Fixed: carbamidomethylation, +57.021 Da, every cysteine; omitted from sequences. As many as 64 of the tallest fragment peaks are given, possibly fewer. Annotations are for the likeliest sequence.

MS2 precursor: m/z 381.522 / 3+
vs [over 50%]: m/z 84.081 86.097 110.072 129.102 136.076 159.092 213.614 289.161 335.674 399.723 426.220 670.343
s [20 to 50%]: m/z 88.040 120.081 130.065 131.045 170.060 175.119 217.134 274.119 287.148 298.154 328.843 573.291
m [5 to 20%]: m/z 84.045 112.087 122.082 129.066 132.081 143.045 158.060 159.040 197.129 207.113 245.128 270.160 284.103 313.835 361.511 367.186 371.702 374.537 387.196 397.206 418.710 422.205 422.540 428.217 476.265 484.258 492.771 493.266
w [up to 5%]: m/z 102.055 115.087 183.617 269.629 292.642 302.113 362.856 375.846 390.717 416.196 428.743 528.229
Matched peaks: y1 175.12, y3 289.16, y4 426.22, y4²⁺ 213.61, y5 573.29, y5²⁺ 287.15, y6 670.34, y6²⁺ 335.67, y7²⁺ 399.72, y8³⁺ 328.84, b1 159.04, a1 131.05, parent-NH3³⁺ 375.85, int. PF-CO 217.13, int. PF 245.13, immonium K-NH3 84.08, immonium D 88.04, immonium H 110.07, immonium R-NH3 112.09, immonium F 120.08, immonium W 159.09
Ranked matches:
1) (carb)-DWKPFHGGR (secure)
Modified residues: carbamylation on the N-terminus; Formula: C52H71N17O13; Matched intensity: 59%; Bond coverage: 7 of 8; Protein match: Ubiquitin carboxyl-terminal hydrolase 42 (USP42, Q9H9J4); Protein positions: 1073-1081; Taxon: Homo sapiens; Measured neutral mass: 1141.544 Da

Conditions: Species: Homo sapiens. The proteins underwent trypsin digestion. The data were collected using HCD fragmentation.